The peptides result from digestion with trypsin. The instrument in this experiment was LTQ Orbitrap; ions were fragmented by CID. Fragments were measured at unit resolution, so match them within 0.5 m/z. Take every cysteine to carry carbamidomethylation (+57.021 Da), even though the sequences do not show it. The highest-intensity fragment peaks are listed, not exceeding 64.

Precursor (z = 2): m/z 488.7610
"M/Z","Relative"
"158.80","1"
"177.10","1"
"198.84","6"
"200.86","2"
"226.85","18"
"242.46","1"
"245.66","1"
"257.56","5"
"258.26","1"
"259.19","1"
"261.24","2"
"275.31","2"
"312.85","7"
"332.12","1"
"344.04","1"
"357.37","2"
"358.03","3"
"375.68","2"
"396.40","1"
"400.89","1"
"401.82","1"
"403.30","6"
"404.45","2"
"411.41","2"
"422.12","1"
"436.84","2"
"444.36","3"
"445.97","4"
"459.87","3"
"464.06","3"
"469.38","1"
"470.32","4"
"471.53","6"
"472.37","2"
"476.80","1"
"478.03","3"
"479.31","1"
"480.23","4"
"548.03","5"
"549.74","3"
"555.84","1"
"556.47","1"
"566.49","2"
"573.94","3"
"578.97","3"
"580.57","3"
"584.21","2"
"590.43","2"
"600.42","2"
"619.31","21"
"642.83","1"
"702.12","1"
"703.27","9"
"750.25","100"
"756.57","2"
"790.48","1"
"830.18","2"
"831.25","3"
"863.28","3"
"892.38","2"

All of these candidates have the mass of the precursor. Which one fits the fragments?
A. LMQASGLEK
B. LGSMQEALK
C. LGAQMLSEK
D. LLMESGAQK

The answer is D. Matching the b and y ions to the spectrum gives 4 for A, 5 for B, 4 for C and 12 for D.

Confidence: confident
Fragment matches: 226.85 [b2], 358.03 [b3], 375.68 [y7(2+)], 619.31 [y6], 750.25 [y7], 830.18 [b8], 863.28 [y8]